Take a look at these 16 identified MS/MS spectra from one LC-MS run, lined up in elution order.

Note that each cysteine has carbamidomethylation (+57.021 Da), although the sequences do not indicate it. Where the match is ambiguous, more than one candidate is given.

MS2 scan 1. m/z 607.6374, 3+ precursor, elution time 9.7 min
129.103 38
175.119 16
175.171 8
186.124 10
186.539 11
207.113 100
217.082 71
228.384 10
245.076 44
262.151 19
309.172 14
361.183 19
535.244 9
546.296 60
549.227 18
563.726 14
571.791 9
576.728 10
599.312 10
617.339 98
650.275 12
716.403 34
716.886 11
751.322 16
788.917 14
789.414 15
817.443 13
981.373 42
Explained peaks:
175.12 y1
186.12 int. GK
217.08 a2
245.08 b2
309.17 y6++
361.18 y3
546.30 y5
617.34 y6
716.40 y7
716.89 y14++
788.92 y16++
789.41 y16++ iso1
817.44 y8
Proposed sequence: DEGSGKELSTTVAGKGER (strong)
Share of listed intensity explained: 56%
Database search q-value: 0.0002
Stretches of unproven order: D1-E2, G3-S4, G5-T10, G14-K15, G16-E17

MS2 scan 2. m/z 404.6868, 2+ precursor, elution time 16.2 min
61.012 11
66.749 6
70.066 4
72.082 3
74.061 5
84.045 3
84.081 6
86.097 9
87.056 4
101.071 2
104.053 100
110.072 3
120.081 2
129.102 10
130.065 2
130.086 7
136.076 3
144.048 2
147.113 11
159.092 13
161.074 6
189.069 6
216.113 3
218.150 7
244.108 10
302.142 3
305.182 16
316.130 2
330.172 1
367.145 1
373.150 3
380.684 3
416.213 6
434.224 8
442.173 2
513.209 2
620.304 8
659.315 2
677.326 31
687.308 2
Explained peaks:
84.05 imm(E-H2O)
84.08 imm(K-NH3)
104.05 imm(M)
129.10 y1-H2O
130.09 y1-NH3
147.11 y1
159.09 imm(W)
161.07 a2
189.07 b2
216.11 int. GW-CO
218.15 y2
244.11 int. GW
302.14 y5-NH3++
305.18 y3
316.13 int. WE
373.15 int. GWE
416.21 y4-H2O
434.22 y4
620.30 y5
659.32 y6-H2O
677.33 y6
Proposed sequence: MGWESAK (very strong)
Share of listed intensity explained: 80%
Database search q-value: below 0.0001
Stretches of unproven order: none

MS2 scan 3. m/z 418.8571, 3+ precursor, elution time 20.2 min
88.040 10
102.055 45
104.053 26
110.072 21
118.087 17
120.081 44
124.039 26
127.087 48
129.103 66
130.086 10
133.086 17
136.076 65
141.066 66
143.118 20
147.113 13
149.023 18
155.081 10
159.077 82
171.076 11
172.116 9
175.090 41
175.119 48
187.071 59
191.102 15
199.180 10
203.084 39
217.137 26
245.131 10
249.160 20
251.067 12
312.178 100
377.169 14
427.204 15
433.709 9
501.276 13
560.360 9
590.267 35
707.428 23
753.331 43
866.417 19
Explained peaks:
88.04 imm(D)
102.06 imm(E)
104.05 imm(M)
110.07 imm(H)
136.08 imm(Y)
159.08 a2
175.09 int. AM-CO
175.12 y1
187.07 b2
203.08 int. AM
217.14 int. ML-CO
245.13 int. ML
312.18 y2
377.17 y5++
427.20 y3
433.71 y6++
590.27 y4
753.33 y5
866.42 y6
Proposed sequence: GEAMLYYDHR (very strong)
Share of listed intensity explained: 60%
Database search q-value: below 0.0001
Stretches of unproven order: G1-E2, A3-M4

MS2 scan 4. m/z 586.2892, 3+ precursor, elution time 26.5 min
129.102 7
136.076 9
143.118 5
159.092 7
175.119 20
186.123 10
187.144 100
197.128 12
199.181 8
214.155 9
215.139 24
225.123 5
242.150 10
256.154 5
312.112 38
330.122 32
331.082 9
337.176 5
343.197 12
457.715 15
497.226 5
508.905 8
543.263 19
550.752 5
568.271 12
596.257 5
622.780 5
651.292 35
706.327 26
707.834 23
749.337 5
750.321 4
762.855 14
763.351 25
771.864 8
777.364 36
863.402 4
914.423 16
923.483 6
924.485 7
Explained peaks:
136.08 imm(Y)
159.09 imm(W)
175.12 y1
187.14 a2
197.13 b2-H2O
214.16 int. LQ-CO
215.14 b2
242.15 int. LQ
343.20 b3
457.72 y8++
543.26 y5
550.75 y9++
622.78 y11++
651.29 y12++
706.33 y6
707.83 y13++
762.86 y14-H2O++
763.35 y14-NH3++
771.86 y14++
777.36 y7
914.42 y8
Proposed sequence: TLQLGGSWHAYGSSHR (very strong)
Share of listed intensity explained: 70%
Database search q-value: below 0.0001
Stretches of unproven order: T1-L2, G6-S7, G12-H15

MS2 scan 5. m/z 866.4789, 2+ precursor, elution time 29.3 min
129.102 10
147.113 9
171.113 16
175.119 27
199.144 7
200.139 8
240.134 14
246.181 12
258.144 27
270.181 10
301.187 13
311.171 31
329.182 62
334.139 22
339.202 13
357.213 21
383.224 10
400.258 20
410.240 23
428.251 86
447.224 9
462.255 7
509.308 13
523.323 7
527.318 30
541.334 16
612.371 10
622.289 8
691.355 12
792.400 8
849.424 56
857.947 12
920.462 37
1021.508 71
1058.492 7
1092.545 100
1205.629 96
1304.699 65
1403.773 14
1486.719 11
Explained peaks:
171.11 b2
175.12 y1
199.14 int. VV
240.13 b3-H2O
258.14 b3
270.18 int. AVV
301.19 a4
311.17 b4-H2O
329.18 b4
357.21 int. SAVV
400.26 a5
410.24 b5-H2O
428.25 b5
509.31 b6-H2O
527.32 b6
691.36 y6
792.40 y7
849.42 y8
920.46 y9
1021.51 y10
1092.55 y11
1205.63 y12
1304.70 y13
1403.77 y14
Proposed sequence: VASAVVIATAGTGAEMKR (strong)
Share of listed intensity explained: 83%
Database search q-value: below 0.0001
Stretches of unproven order: V1-A2, G13-K17

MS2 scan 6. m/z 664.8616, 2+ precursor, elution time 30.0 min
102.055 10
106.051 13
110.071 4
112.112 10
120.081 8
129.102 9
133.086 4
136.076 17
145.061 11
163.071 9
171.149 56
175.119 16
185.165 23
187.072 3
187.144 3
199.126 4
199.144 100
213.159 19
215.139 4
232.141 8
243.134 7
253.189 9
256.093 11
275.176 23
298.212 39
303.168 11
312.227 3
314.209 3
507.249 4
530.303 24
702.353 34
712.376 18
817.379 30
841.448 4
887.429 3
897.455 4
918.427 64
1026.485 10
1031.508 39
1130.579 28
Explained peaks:
171.15 a2
175.12 y1
185.17 int. VL-CO
187.07 int. DA
187.14 int. LT-CO
199.14 b2
213.16 int. VL
215.14 int. LT
232.14 y2
298.21 b3
312.23 int. VVL
314.21 int. VLT
507.25 y10-H2O++
530.30 y5
702.35 y7
817.38 y8
918.43 y9
1031.51 y10
1130.58 y11
Proposed sequence: VVVLTDGDANIGR (very strong)
Share of listed intensity explained: 71%
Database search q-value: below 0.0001
Stretches of unproven order: G7-D8, A9-I11

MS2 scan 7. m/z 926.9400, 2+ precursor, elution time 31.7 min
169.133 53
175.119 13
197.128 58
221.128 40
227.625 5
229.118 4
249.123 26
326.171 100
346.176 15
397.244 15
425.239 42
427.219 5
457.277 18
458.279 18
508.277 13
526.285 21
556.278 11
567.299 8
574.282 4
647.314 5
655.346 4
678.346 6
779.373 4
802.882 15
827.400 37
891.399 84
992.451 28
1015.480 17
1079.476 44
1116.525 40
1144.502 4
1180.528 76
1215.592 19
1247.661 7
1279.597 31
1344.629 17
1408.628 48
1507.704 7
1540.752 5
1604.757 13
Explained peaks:
169.13 int. PV-CO
175.12 y1
197.13 int. PV
221.13 a2
229.12 int. VE
249.12 b2
326.17 int. PVE
346.18 b3
425.24 int. PVEV
526.29 int. PVEVT
556.28 b5-H2O
574.28 b5
647.31 y6
655.35 b6-H2O
802.88 y15++
827.40 y8-CH4SO
891.40 y8
992.45 y9
1015.48 y10-CH4SO
1079.48 y10
1116.53 y11-CH4SO
1180.53 y11
1215.59 y12-CH4SO
1279.60 y12
1344.63 y13-CH4SO
1408.63 y13
1507.70 y14
1540.75 y15-CH4SO
1604.76 y15
Proposed sequence: TFPVEVTSTPM(ox)TGANER (very strong)
Share of listed intensity explained: 90%
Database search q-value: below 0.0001
Stretches of unproven order: T1-F2, P10-M11, T12-E16

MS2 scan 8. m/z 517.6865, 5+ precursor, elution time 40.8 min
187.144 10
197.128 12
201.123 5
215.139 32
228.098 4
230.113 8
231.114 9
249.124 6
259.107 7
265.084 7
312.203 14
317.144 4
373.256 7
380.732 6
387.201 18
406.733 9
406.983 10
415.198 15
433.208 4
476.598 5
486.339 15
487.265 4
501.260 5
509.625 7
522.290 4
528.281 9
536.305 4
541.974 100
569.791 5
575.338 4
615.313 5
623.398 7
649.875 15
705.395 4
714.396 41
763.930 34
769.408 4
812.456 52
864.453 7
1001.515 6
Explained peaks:
197.13 int. VP
201.12 int. LS
230.11 int. SAA
249.12 a2
259.11 b2-H2O
312.20 y5++
317.14 int. SSAA
373.26 y3
380.73 y6++
415.20 b4-H2O
433.21 b4
476.60 y12+++
486.34 y4
509.63 y13+++
522.29 y9++
528.28 b5-H2O
541.97 y14+++
615.31 b6-H2O
623.40 y5
649.88 y11++
705.40 y12-H2O++
714.40 y12++
763.93 y13++
812.46 y14++
Proposed sequence: EFGVLSSAAVPVEVRPGEHHLVVR (strong)
Share of listed intensity explained: 74%
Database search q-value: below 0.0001
Stretches of unproven order: E1-V4, L5-V10, V14-R15, P16-E18, V22-R24

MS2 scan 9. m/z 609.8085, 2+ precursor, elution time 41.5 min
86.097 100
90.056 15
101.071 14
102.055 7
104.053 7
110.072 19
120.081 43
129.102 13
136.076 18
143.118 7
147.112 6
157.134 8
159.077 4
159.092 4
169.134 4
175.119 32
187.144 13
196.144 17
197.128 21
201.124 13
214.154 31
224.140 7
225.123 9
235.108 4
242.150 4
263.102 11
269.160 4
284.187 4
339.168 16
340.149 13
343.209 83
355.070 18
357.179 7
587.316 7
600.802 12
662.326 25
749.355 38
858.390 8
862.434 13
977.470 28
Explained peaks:
86.10 imm(L/I)
101.07 a1
120.08 imm(F)
175.12 y1
201.12 int. LS
214.15 a2
224.14 b2-H2O
225.12 b2-NH3
235.11 int. FD-CO
242.15 b2
263.10 int. FD
339.17 b3-H2O
340.15 b3-NH3
343.21 y3
357.18 b3
600.80 prec-H2O++
662.33 y6
749.36 y7
858.39 b8-H2O
862.43 y8
977.47 y9
Proposed sequence: QLDLSGFDPAR (very strong)
Share of listed intensity explained: 72%
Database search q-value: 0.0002
Stretches of unproven order: Q1-L2, G6-D8, P9-A10

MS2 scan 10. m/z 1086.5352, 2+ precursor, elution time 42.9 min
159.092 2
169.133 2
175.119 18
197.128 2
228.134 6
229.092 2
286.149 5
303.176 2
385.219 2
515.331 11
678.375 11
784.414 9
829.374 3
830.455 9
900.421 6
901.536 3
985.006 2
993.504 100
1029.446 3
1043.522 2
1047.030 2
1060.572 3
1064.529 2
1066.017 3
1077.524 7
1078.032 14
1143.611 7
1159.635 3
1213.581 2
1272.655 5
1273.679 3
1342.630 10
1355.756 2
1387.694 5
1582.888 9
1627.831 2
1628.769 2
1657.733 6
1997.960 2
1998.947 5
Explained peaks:
159.09 imm(W)
175.12 y1
228.13 int. NI
229.09 int. GGN
286.15 y2-NH3
303.18 y2
385.22 y3-NH3
515.33 y4
829.37 b15++
830.46 y6
900.42 b9
985.01 y17-NH3++
993.50 y17++
1029.45 b10
1077.52 prec-H2O++
1078.03 prec-NH3++
1143.61 y9
1213.58 b12
1272.66 y10
1342.63 b13
1387.69 y11
1627.83 y13-NH3
1657.73 b15
1997.96 b18
1998.95 b18 iso1
Proposed sequence: ADGGNITRDEALEWELVQR (very strong)
Share of listed intensity explained: 80%
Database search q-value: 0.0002
Stretches of unproven order: A1-D2, G3-R8, A11-L12, W14-E15, L16-V17

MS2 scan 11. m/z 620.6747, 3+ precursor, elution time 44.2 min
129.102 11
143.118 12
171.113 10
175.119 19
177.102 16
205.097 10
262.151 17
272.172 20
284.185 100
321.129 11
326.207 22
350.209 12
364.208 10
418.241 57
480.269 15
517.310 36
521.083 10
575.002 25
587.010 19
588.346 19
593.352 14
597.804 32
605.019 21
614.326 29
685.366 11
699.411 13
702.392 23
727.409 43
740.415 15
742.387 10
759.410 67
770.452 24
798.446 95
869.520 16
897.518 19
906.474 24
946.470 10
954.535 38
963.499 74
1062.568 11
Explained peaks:
143.12 int. LG-CO
171.11 int. LG
175.12 y1
177.10 int. GF-CO
205.10 int. GF
262.15 y2
364.21 b7++
418.24 y4
517.31 y5
588.35 y6
614.33 b6
685.37 y7-NH3
699.41 a7
702.39 y7
727.41 b7
742.39 y8-NH3
759.41 y8
770.45 a8
798.45 b8
869.52 a9
897.52 b9
906.47 y9
946.47 y10-NH3
954.54 b10
963.50 y10
1062.57 y11
Proposed sequence: SREALGLAVGFGNAVGVSR (very strong)
Share of listed intensity explained: 69%
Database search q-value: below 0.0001
Stretches of unproven order: S1-G6, G16-V17

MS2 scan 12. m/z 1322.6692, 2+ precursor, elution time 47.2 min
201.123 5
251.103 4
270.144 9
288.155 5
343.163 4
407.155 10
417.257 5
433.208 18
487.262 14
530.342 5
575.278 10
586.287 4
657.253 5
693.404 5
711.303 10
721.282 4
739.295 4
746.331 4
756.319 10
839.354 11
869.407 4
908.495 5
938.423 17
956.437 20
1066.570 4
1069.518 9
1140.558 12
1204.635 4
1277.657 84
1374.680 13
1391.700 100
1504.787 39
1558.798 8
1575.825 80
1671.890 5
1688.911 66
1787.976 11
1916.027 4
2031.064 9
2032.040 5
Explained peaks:
201.12 b2
251.10 int. SY
270.14 b3-H2O
288.16 b3
343.16 int. DQV
407.16 int. YDQ
417.26 y3
433.21 b4-H2O
530.34 y4
693.40 y5
711.30 b6-H2O
839.35 b7-H2O
908.50 y7
938.42 b8-H2O
956.44 b8
1066.57 y9
1069.52 b9
1140.56 b10
1277.66 y11
1374.68 y12-NH3
1391.70 y12
1504.79 y13
1558.80 y14-NH3
1575.83 y14
1671.89 y15-NH3
1688.91 y15
1787.98 y16
1916.03 y17
2031.06 y18
Proposed sequence: SLSYYDQVIAINPNSANTYLNKR (very strong)
Share of listed intensity explained: 89%
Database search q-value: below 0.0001
Stretches of unproven order: S1-L2, P13-N14, S15-A16, N17-T18, N21-R23

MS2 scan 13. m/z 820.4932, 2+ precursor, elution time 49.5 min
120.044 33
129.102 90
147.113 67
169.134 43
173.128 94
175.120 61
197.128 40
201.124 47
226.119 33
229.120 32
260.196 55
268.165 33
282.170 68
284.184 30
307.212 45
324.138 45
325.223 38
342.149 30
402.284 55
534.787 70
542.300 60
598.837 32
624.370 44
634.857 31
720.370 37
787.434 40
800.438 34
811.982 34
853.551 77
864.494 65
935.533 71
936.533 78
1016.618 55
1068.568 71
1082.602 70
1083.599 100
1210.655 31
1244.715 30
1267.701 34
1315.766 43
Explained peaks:
129.10 y1-H2O
147.11 y1
260.20 y2
268.17 int. PVA
307.21 b3-H2O
325.22 b3
542.30 b10++
598.84 b11++
624.37 b6
787.43 b7
811.98 prec-NH3++
853.55 y8
1016.62 y9
1244.72 y11
1267.70 b12
1315.77 y12
Proposed sequence: KPVAEVYPQALALLK (very strong)
Share of listed intensity explained: 38%
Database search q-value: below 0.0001
Stretches of unproven order: K1-V3, E5-V6, P8-A10
Apparently also in the isolation window: SLNNQFASFIDKVR/2 at m/z 819.93, with y1 175.12, b2 201.12, y3 402.28, y7 864.49, y8 935.53, y9 1082.60, y10 1210.66

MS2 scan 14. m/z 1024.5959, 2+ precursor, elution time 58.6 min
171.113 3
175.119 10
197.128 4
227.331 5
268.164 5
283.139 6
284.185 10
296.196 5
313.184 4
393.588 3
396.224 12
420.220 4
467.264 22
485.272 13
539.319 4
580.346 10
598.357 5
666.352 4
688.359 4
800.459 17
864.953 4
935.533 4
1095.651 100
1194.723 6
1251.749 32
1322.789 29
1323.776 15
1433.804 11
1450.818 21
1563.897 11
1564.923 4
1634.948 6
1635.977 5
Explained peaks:
171.11 int. AV
175.12 y1
197.13 int. VP
283.14 b4-H2O
296.20 int. VPV
313.18 int. AIQ
396.22 b5-H2O
420.22 y4
467.26 b6-H2O
485.27 b6
539.32 y11-H2O++
580.35 b7-H2O
598.36 b7
800.46 y8
935.53 b11-H2O
1095.65 y11
1194.72 y12
1251.75 y13
1322.79 y14
1433.80 y15-NH3
1450.82 y15
1563.90 y16
1634.95 y17
Proposed sequence: GAATLAIQAGVPVVPLAVSGTR (strong)
Share of listed intensity explained: 85%
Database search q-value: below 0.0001
Stretches of unproven order: G1-L5, P12-V14, P15-V18, S19-T21

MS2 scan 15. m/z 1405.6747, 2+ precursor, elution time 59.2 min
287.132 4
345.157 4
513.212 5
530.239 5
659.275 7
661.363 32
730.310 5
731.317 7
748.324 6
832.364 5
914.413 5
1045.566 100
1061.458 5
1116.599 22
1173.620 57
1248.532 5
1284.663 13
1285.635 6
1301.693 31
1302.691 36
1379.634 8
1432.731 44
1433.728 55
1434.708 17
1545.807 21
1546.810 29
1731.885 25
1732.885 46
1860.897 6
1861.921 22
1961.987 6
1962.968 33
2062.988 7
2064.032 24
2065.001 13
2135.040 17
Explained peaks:
287.13 b3
530.24 b6-H2O
659.28 b7-H2O
661.36 y6
730.31 b8-H2O
748.32 b8
1045.57 y10
1061.46 b11-H2O
1116.60 y11
1173.62 y12
1248.53 b12-NH3
1284.66 y13-NH3
1301.69 y13
1302.69 y13 iso1
1432.73 y14
1433.73 y14 iso1
1545.81 y15
1546.81 y15 iso1
1731.89 y16
1732.89 y16 iso1
1860.90 y17
1961.99 y18
2062.99 y19
Proposed sequence: TGQGGFEATTEWLMQGAPSSLGTTQVR (strong); else AGQSGFEATTEWLMQGAPSSLGTTQVR (very weak)
More than one sequence is compatible with the scan.
Share of listed intensity explained: 77%
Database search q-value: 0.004
Stretches of unproven order: T1-Q3, G4-A8, P18-L21, G22-R27

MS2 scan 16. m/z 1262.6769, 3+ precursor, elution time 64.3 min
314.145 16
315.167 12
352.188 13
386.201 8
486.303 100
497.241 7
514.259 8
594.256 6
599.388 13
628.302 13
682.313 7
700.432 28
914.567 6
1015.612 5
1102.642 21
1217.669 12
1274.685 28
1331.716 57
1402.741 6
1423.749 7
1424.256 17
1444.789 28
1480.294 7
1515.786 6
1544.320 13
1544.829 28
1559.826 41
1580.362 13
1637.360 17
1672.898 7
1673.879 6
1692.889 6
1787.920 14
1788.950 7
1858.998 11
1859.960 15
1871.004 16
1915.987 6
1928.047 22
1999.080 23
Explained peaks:
314.15 int. NAQ
315.17 b3
386.20 b4
486.30 y4
497.24 b5-NH3
514.26 b5
599.39 y5
628.30 b6
682.31 b7-NH3
700.43 y6
914.57 y8
1015.61 y9
1102.64 y10
1217.67 y11
1274.69 y12
1331.72 y13
1423.75 y28++
1424.26 y28++ iso1
1444.79 y14
1480.29 y29++
1544.32 y31++
1544.83 y31++ iso1
1559.83 y15
1672.90 y16
1787.92 b18
1859.00 b19
1871.00 y18
1915.99 b20
1928.05 y19
1999.08 y20
Proposed sequence: VTNAQNAGAIGVIIHDNVAGPTIDLGGDSTTITIPTLR (very strong)
Share of listed intensity explained: 86%
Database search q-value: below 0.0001
Stretches of unproven order: V1-N3, G8-A9, G11-V18, P21-T22, T31-I32, P35-R38

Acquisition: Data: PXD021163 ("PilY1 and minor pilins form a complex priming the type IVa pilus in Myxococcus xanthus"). The sample material stems from Myxococcus xanthus DK 1622. The sample: strain: DK1622 derivative. The proteins underwent trypsin digestion. Mass spectrometer used: Q Exactive.